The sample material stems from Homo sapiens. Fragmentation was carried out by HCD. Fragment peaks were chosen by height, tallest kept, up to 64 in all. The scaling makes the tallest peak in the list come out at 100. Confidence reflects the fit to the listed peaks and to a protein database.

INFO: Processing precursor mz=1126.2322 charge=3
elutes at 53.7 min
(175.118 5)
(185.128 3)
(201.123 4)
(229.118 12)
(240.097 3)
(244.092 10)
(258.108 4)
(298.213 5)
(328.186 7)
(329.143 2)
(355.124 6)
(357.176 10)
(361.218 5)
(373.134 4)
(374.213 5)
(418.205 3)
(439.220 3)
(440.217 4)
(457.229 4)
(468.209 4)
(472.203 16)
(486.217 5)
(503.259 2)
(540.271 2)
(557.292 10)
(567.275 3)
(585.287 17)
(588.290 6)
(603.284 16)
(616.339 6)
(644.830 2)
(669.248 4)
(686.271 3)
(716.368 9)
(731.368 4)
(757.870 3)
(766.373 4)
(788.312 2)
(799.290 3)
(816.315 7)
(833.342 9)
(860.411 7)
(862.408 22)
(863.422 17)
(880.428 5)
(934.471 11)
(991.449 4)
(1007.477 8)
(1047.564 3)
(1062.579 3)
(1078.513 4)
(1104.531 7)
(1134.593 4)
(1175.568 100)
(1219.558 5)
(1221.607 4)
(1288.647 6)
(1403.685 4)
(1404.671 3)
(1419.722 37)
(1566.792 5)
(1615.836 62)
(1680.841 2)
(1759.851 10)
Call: [+42.0106]-ASENIRALKDGYEKVEQDLPAFEDLEGAAR
Chance of being right: 0.90
Molecular formula: C146H230N40O52 | Precursor error: +4.9 ppm | Matched intensity: 40%
Peak assignments:
175.118 → y_1
374.213 → y_4
503.259 → y_5
616.339 → y_6
731.368 → y_7
860.411 → y_8
1007.477 → y_9
1078.513 → y_10
1175.568 → y_11
588.290 → y_11++
1288.647 → y_12
644.830 → y_12++
1403.685 → y_13
766.373 → y_14++
1759.851 → y_16
880.428 → y_16++
240.097 → int. EGA-H2O
258.108 → int. EGA
329.143 → int. EGAA
355.124 → int. EQD-H2O
357.176 → int. ENI
373.134 → int. EQD
472.203 → int. VEQD
486.217 → int. EQDL